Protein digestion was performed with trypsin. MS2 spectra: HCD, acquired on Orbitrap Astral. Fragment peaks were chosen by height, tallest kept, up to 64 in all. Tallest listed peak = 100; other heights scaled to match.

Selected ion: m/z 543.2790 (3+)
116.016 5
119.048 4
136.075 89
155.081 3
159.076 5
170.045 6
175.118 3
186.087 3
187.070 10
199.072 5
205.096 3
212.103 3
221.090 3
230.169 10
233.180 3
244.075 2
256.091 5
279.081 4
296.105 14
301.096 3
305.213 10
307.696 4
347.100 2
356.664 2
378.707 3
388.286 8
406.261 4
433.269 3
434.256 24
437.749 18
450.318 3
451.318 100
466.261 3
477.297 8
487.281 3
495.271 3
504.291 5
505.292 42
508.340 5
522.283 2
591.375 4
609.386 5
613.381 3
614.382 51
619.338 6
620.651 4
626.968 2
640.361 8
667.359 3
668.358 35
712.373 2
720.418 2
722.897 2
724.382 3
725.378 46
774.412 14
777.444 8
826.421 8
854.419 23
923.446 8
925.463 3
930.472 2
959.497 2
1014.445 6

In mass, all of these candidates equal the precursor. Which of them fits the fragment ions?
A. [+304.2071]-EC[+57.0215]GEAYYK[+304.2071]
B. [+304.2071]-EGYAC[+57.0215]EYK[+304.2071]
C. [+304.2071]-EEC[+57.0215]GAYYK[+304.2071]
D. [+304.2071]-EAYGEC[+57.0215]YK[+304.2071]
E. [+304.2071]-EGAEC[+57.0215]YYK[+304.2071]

D

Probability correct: 99%
Ion assignments:
451.32  y1
614.38  y2
307.70  y2++
774.41  y3
434.26  b1
505.29  b2
668.36  b3
725.38  b4
854.42  b5
1014.45  b6
487.28  b2-H2O
406.26  a1
477.30  a2
640.36  a3
826.42  a5
159.08  GE-CO internal
187.07  GE internal
221.09  YG internal
347.10  GEC[+57.0215] internal
136.08  Y immonium
305.21  tag ion